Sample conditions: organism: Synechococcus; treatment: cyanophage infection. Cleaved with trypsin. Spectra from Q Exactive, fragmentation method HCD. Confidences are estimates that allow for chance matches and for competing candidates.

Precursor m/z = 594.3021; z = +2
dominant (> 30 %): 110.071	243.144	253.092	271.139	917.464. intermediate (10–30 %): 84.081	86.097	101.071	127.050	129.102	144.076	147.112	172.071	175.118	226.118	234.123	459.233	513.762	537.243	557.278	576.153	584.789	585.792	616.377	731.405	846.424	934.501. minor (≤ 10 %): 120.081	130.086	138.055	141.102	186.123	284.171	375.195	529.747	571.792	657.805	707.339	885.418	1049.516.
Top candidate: (cam)-NVADDKLAER (leaning)
Neutral mass: 1186.590 Da
Annotated peaks: 917.464 is y8 | 243.144 is a2 | 271.139 is b2 | 585.792 is precursor-NH3++ | 84.081 is imm(K-NH3) | 175.118 is y1 | 846.424 is y7 | 144.076 is a1 | 172.071 is b1 | 86.097 is imm(L/I) | 616.377 is y5 | 459.233 is y8++ | 731.405 is y6 | 375.195 is y3